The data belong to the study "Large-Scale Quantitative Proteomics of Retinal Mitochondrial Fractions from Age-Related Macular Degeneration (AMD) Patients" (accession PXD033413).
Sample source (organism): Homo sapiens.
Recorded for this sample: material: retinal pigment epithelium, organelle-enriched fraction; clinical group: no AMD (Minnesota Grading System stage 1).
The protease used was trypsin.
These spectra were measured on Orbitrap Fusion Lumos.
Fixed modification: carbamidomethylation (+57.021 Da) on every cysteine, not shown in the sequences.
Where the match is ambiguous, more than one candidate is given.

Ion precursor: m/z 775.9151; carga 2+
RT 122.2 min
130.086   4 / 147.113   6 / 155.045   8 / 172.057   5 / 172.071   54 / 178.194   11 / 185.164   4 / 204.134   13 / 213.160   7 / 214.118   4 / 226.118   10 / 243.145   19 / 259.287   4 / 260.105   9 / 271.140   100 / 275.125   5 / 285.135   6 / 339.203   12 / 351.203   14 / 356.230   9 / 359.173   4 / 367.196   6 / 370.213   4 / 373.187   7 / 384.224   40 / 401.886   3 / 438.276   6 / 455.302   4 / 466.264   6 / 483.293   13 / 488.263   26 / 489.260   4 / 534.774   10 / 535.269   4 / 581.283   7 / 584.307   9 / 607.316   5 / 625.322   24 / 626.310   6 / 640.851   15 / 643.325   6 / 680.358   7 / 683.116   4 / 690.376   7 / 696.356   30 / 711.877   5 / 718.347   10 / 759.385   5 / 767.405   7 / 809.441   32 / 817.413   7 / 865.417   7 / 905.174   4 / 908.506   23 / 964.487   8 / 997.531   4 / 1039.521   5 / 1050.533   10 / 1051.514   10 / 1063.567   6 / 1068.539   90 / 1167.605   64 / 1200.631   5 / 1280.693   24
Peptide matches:
* GNVLVCVLAHHFGK - high, 99%
Monoisotopic mass: 1549.8188 Da
Precursor error: -2.0 ppm
Bond coverage: 12 of 13
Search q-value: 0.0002
Peptide ends: one end was not made by the enzyme
Order not shown by the fragments: G1-N2
Ions assigned:
130.086 y1-NH3
147.113 y1
155.045 b2-NH3
172.071 b2
185.164 int(VL-CO)
204.134 y2
213.160 int(VL)
214.118 int(NV)
243.145 a3
260.105 int(VC)
271.140 b3
275.125 int(HH)
285.135 int(HF)
351.203 y3
356.230 a4
359.173 int(VCV)
367.196 b4-NH3
373.187 int(LVC)
384.224 b4
466.264 b5-NH3
483.293 b5
488.263 y4
534.774 y9(2+)
584.307 y10(2+)
625.322 y5
640.851 y11(2+)
643.325 b6
696.356 y6
767.405 p-NH3(2+)
809.441 y7
908.506 y8
1051.514 y9-NH3
1063.567 b10
1068.539 y9
1167.605 y10
1200.631 b11
1280.693 y11